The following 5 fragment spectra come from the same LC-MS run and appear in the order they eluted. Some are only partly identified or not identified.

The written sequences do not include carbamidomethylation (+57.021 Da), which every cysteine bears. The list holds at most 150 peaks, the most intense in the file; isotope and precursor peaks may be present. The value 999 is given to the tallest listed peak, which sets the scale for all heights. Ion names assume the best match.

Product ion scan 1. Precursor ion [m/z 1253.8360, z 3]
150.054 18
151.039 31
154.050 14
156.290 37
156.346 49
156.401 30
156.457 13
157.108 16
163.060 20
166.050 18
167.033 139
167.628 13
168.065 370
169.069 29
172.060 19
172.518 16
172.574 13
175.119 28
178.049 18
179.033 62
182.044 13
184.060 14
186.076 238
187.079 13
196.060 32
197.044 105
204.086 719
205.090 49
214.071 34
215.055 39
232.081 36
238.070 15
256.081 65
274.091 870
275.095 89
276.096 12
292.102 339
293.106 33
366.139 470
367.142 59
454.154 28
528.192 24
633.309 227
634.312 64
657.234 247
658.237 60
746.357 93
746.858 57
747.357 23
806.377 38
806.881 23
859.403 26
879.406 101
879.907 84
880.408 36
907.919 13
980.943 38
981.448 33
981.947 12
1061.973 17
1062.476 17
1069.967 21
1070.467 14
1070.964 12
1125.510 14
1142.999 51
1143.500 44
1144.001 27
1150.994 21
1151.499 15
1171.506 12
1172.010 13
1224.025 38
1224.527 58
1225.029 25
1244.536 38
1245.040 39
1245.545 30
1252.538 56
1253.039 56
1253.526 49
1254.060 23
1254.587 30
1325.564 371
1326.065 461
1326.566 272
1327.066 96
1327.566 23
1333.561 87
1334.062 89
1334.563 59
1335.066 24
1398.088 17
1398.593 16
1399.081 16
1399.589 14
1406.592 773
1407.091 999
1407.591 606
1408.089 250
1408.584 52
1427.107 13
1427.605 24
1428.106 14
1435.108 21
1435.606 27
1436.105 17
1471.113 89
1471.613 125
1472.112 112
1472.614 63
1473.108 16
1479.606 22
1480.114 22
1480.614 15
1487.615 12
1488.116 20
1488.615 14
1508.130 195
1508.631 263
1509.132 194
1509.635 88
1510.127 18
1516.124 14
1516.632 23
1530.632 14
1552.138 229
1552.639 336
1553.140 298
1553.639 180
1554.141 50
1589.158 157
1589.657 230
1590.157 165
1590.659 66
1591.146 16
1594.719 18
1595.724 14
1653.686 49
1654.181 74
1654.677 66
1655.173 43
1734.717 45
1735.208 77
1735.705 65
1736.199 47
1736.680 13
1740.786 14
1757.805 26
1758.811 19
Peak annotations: no assignments
Putative peptide: none found

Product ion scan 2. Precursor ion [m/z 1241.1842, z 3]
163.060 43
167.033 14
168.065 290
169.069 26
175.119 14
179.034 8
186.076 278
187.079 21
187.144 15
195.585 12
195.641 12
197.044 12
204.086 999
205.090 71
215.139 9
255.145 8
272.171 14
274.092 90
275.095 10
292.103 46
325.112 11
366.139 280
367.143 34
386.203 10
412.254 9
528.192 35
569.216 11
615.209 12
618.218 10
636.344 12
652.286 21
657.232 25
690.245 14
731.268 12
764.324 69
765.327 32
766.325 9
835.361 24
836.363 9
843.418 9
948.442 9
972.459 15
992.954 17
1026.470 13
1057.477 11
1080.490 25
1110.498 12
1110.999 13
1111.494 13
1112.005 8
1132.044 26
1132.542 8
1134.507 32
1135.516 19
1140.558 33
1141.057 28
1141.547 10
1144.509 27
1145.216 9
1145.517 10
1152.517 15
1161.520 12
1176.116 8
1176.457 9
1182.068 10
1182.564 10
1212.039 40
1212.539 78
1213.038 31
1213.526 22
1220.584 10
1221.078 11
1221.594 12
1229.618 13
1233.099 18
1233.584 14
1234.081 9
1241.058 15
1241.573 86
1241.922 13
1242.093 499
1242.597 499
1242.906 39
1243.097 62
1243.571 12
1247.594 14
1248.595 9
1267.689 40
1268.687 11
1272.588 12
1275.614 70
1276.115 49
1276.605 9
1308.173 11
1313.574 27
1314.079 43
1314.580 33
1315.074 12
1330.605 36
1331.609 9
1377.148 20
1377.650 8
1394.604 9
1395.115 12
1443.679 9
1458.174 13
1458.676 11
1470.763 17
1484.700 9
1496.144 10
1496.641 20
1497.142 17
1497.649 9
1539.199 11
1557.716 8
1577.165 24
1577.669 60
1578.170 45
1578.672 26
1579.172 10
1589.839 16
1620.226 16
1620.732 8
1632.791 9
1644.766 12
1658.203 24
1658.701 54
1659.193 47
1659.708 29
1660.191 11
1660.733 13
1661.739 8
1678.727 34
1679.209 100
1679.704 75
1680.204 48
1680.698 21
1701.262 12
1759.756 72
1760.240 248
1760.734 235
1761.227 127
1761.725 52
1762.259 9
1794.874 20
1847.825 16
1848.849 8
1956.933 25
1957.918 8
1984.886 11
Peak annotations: HexNAc-2H2O = 168.07; HexNAc-2H2O+i = 169.07; HexNAc-H2O = 186.08; HexNAc-H2O+i = 187.08; HexNAc = 204.09; HexNAc+i = 205.09; b3-H2O = 292.10; HexHexNAc = 366.14; HexHexNAc+i = 367.14; Hex2HexNAc = 528.19; internal PCGSTD = 618.22; y7 = 764.32; y7+i = 765.33; y7+2i = 766.33; y8 = 835.36; y8+i = 836.36; Y0^2 = 1110.50; Y0^2+i = 1111.00; Y0^2+2i = 1111.49; Y0^2+3i = 1112.01; y11 = 1134.51; y11+i = 1135.52; Y1^2 = 1212.04; Y1^2+i = 1212.54; Y1^2+2i = 1213.04; y12 = 1247.59; y12+i = 1248.60; Y2^2 = 1313.57; Y2^2+i = 1314.08; Y2^2+2i = 1314.58; Y2^2+3i = 1315.07
Putative peptide: GDHNDSYALLGELAPCGSTDK, glycosylated (about 1502 Da of glycan, composition uncertain) (0.90)

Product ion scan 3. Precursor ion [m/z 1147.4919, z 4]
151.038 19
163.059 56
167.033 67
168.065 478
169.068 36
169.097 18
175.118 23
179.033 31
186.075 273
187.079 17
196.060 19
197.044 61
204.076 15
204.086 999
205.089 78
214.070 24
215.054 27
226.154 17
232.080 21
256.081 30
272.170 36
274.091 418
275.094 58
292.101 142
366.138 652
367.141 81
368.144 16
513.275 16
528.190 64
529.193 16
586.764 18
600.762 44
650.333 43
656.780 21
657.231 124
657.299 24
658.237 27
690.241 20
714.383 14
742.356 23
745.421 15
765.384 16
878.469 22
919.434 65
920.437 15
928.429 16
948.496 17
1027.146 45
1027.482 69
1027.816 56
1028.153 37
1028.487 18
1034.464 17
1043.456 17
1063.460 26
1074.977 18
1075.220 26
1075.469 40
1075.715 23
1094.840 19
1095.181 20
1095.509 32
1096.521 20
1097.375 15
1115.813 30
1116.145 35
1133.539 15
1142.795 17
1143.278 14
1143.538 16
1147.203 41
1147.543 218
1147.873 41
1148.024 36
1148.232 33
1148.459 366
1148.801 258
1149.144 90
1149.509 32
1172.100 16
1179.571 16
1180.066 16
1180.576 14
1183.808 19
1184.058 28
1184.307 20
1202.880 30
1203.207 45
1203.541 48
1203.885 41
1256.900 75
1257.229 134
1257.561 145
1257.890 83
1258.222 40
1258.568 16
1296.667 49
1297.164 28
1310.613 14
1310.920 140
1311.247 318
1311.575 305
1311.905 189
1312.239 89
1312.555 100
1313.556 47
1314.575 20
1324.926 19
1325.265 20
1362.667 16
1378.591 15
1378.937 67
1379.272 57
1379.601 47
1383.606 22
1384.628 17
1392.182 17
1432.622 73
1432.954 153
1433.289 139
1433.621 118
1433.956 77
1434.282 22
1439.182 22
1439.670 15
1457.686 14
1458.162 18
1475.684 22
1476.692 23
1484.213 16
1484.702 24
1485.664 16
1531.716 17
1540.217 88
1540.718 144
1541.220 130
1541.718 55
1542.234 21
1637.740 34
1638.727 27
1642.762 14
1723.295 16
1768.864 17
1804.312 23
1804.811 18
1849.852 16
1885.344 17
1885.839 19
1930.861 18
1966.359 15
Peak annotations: HexNAc-2H2O = 168.07; HexNAc-2H2O+i = 169.07; internal AP = 169.10; HexNAc-H2O = 186.08; HexNAc-H2O+i = 187.08; HexNAc = 204.09; HexNAc+i = 205.09; NeuAc-H2O = 274.09; NeuAc-H2O+i = 275.09; NeuAc = 292.10; HexHexNAc = 366.14; HexHexNAc+i = 367.14; HexHexNAc+2i = 368.14; y5 = 513.28; Hex2HexNAc = 528.19; Hex2HexNAc+i = 529.19; y6 = 650.33; y12^2 = 656.78; HexHexNAcNeuAc = 657.23; HexHexNAcNeuAc+i = 658.24; y20^3 = 742.36; b8 = 765.38; b9 = 878.47; y8 = 928.43; Y1^3 = 1027.15; Y1^3+i = 1027.48; Y1^3+2i = 1027.82; Y1^3+3i = 1028.15; y9 = 1043.46; Y2^3 = 1094.84; Y2^3+i = 1095.18; Y2^3+2i = 1095.51; Y4^3 = 1202.88; Y4^3+i = 1203.21; Y4^3+2i = 1203.54; Y4^3+3i = 1203.89; Y5^3 = 1256.90; Y5^3+i = 1257.23; Y5^3+2i = 1257.56; Y5^3+3i = 1257.89; y12 = 1312.56; y12+i = 1313.56; y13 = 1383.61; Y1^2 = 1540.22; Y1^2+i = 1540.72; Y1^2+2i = 1541.22; Y1^2+3i = 1541.72
Putative peptide: AEIHGGSLIN(+1710.60)LTWTAPGDDYDHGTAHK (0.90)
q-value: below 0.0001

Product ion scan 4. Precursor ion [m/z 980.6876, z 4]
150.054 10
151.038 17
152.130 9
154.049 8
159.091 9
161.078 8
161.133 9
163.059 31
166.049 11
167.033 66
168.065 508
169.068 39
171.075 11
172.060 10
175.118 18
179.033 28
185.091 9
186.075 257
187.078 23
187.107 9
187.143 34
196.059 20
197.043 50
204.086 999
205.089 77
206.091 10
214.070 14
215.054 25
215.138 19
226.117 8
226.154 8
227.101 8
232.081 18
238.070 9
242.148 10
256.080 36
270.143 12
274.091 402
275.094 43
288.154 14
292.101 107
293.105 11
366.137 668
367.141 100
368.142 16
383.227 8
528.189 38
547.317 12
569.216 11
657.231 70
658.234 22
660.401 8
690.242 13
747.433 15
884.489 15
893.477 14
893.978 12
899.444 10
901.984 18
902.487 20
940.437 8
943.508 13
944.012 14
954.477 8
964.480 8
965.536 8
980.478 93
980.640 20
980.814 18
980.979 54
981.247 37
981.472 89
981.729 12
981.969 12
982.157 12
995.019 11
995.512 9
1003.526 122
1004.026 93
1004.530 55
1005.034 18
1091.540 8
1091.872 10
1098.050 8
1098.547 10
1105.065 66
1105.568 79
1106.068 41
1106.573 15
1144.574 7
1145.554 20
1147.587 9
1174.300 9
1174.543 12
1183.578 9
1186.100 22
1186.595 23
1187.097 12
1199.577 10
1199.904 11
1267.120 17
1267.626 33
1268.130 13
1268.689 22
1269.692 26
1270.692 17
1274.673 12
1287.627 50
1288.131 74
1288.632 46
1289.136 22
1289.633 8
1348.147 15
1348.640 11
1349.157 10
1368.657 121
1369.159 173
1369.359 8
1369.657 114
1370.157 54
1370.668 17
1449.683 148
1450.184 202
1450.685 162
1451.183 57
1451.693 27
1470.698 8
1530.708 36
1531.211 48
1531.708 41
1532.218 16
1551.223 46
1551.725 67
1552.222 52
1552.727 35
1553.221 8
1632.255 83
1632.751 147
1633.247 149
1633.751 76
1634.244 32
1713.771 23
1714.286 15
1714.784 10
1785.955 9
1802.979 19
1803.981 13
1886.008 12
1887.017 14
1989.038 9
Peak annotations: HexNAc-2H2O = 168.07; HexNAc-2H2O+i = 169.07; y1 = 175.12; HexNAc-H2O = 186.08; HexNAc-H2O+i = 187.08; internal TL-CO = 187.14; HexNAc = 204.09; HexNAc+i = 205.09; HexNAc+2i = 206.09; internal TL = 215.14; internal LQ = 242.15; b3-H2O = 270.14; NeuAc-H2O = 274.09; NeuAc-H2O+i = 275.09; b3 = 288.15; NeuAc = 292.10; NeuAc+i = 293.11; HexHexNAc = 366.14; HexHexNAc+i = 367.14; HexHexNAc+2i = 368.14; Hex2HexNAc = 528.19; y5 = 547.32; HexHexNAcNeuAc = 657.23; HexHexNAcNeuAc+i = 658.23; y7 = 747.43; y8 = 884.49; Y0^2 = 901.98; Y0^2+i = 902.49; Y1^2 = 1003.53; Y1^2+i = 1004.03; Y1^2+2i = 1004.53; Y1^2+3i = 1005.03; Y2^2 = 1105.07; Y2^2+i = 1105.57; Y2^2+2i = 1106.07; Y2^2+3i = 1106.57; Y3^2 = 1186.10; Y3^2+i = 1186.60; Y3^2+2i = 1187.10; Y4^2 = 1267.12; Y4^2+i = 1267.63; Y4^2+2i = 1268.13; y11 = 1274.67; Y5^2 = 1348.15; Y5^2+i = 1348.64; Y0 = 1802.98; Y0+i = 1803.98
Putative peptide: SVTLQIYN(+2116.76)HSLTLSAR (0.90)
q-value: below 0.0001

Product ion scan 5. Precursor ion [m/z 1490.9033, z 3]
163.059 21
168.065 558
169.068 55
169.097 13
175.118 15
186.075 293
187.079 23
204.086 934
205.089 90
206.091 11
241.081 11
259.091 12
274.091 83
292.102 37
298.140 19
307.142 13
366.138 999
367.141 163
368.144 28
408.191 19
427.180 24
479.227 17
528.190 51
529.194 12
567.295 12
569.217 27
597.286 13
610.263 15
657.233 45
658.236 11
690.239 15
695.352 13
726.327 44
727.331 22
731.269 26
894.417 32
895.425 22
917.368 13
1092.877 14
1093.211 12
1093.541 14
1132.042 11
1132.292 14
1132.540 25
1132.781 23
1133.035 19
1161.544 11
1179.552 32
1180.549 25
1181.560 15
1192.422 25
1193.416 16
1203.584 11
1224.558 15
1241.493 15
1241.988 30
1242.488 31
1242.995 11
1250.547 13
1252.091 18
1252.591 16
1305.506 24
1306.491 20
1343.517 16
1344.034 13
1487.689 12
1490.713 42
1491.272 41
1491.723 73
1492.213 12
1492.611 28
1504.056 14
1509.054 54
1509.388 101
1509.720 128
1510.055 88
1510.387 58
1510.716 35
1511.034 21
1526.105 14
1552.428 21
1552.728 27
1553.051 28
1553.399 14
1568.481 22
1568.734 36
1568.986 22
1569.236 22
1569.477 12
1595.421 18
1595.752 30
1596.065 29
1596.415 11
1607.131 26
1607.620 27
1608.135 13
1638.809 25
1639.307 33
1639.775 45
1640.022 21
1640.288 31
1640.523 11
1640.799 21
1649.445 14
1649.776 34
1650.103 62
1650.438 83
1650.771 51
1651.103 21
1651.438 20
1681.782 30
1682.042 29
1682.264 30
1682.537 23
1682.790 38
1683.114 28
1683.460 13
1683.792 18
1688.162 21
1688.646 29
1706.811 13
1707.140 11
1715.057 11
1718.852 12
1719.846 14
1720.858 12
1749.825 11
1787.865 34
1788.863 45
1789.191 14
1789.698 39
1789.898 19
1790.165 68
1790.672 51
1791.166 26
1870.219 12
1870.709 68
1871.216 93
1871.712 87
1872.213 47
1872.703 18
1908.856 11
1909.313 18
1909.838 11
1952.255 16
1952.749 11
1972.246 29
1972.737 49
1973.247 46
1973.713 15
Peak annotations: no assignments
Putative peptide: unassigned

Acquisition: For digestion, trypsin was used. Fragmented using HCD.